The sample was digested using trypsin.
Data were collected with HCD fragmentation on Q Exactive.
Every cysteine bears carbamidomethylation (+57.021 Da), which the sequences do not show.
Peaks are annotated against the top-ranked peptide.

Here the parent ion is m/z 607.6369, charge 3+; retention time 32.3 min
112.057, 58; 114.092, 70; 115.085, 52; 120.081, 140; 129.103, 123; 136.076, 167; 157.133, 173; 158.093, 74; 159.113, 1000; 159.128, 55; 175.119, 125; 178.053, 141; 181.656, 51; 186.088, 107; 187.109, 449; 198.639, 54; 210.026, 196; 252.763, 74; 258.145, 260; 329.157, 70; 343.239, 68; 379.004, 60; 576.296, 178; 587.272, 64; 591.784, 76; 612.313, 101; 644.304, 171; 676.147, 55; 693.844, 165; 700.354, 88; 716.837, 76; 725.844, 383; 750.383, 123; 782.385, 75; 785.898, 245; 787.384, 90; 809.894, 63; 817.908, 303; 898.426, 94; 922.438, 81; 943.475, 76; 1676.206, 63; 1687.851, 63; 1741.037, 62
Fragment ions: 159.113 [a2] | 187.109 [b2] | 725.844 [y11²⁺] | 817.908 [y13²⁺] | 258.145 [b3] | 785.898 [y13-CH4SO²⁺] | 644.304 [y10²⁺] | 136.076 [immonium Y] | 693.844 [y11-CH4SO²⁺] | 175.119 [y1] | 750.383 [y12-CH4SO²⁺] | 612.313 [y10-CH4SO²⁺] | 700.354 [y5] | 591.784 [y9-H2O²⁺] | 716.837 [y11-H2O²⁺] | 943.475 [y7] | 782.385 [y12²⁺] | 158.093 [y1-NH3] | 587.272 [y4]
Sequence: SVAIYSEQDKLQM[+15.9949]HR
Confidence: 0.99
Next best: n/a
Error: +0.1 ppm | Intensity explained: 64% | Bond coverage: 8 of 14 | Residues the ladder does not order: S1-V2, S6-Q8, D9-K10, Q12-H14